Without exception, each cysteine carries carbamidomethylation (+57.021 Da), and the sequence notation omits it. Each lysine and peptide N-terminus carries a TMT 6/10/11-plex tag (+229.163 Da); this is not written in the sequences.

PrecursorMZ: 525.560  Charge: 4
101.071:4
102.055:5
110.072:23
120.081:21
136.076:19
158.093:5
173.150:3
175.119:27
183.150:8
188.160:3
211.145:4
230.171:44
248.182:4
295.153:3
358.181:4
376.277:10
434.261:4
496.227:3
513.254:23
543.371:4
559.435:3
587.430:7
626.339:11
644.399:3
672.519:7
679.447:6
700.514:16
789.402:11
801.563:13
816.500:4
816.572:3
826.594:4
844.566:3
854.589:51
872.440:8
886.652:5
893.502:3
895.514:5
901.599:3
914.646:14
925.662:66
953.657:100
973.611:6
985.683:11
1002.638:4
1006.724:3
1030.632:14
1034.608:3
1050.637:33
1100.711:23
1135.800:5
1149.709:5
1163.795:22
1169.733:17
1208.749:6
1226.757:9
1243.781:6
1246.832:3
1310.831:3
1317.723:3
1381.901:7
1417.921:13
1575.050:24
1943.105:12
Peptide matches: {"KIPGVPIM[Oxidation]YISNHR": "firm"}
Modified residues: oxidation on M8
Elemental formula: C90[13C]8H161N23[15N]2O23S
Calculated mass: 2098.2127 Da
Bonds covered: 9 of 13
Species: Homo sapiens
Order taken from the database: P3-G4, P6-I7, S11-H13
Identified fragments:
Imm-H: 110.07
Imm-Y: 136.08
y1-NH3: 158.09
y1: 175.12
int. IP-CO: 183.15
int. IP: 211.15
whole tag: 230.17
y2-NH3: 295.15
int. PIM[Oxidation]: 358.18
y4-NH3: 496.23
y4: 513.25
a1: 559.44
b1: 587.43
y5: 626.34
a2: 672.52
b2: 700.51
y6: 789.40
a4: 826.59
b4: 854.59
y7-CH4SO: 872.44
a5: 925.66
b5: 953.66
a7: 1135.80
b7: 1163.80
b8-CH4SO: 1246.83
b8: 1310.83

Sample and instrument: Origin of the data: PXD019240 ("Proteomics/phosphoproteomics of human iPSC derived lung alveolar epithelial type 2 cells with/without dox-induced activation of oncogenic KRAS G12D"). The sample derives from Homo sapiens. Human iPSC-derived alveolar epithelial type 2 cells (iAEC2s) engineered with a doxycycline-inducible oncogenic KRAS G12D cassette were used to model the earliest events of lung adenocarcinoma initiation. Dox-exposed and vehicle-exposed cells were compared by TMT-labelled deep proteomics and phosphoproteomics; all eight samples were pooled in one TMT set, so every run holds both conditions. Conditions of this sample: strain: iPSC line with NKX2-1 GFP and SFTPC tdTomato reporters; material: iPSC-derived alveolar epithelial type 2 cells; genotype: doxycycline-inducible KRAS G12D in AAVS1; extract: whole proteome; tmt mix: doxycycline vs vehicle. The enzyme used for digestion was trypsin. The peptides were measured on Q Exactive HF-X. The software merged each recognised isotope cluster into one peak at charge 1.